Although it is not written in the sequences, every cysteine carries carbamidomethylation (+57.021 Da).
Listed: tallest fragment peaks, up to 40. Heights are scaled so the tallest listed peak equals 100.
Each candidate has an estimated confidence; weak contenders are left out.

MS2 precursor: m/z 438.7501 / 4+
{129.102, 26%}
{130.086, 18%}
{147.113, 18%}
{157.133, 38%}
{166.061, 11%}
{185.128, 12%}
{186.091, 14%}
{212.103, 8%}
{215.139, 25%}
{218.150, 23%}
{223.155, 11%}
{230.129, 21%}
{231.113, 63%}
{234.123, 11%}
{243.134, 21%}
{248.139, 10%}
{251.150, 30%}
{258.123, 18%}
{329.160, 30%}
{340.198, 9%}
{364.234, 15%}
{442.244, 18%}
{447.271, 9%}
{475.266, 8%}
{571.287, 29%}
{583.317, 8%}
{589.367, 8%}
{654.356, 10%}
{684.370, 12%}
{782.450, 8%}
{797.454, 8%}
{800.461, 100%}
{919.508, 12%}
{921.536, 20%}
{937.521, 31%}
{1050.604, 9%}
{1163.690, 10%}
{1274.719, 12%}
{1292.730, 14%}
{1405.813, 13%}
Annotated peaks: 147.113 (y1), 218.150 (y2), 589.367 (y6), 800.461 (y8), 937.521 (y9), 1050.604 (y10), 1163.690 (y11), 1292.730 (y12), 1405.813 (y13), 129.102 (y1-H2O), 130.086 (y1-NH3), 782.450 (y8-H2O), 919.508 (y9-H2O), 1274.719 (y12-H2O), 258.123 (b2-H2O), 329.160 (b3-H2O), 442.244 (b4-H2O), 571.287 (b5-H2O), 684.370 (b6-H2O), 797.454 (b7-H2O), 248.139 (a2), 157.133 (int(AL-CO)), 185.128 (int(AL)), 212.103 (int(PN)), 215.139 (int(LE-CO)), 223.155 (int(LH-CO)), 243.134 (int(LE)), 251.150 (int(LH)), 340.198 (int(PNK)), 364.234 (int(ILH)), 583.317 (int(PNKGSV))
Proposed peptide: QFALEILHPNKGSVAK [99%]
Chemical formula: C80H130N22O22
Calculated mass: 1750.9730 Da
Precursor error: -1.0 ppm
Explained intensity: 78%
Bonds covered: 9 of 15
Organism: Plasmodium falciparum
Observed mass: 1750.971 Da

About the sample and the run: The origin of the sample is Plasmodium falciparum 3D7. The study asks whether Plasmodium falciparum has a Mediator complex. It identifies interaction partners of the conserved Mediator subunit PfMed31 by co-immunoprecipitation of HA-tagged PfMed31 from parasites, followed by mass spectrometry. Only one pull-down run is deposited. Experimental condition: strain: 3D7; genotype: PfMed31 HA-tagged; treatment: bait: PfMed31-HA. Proteins were cut into peptides with trypsin. Instrument for these spectra: Q Exactive.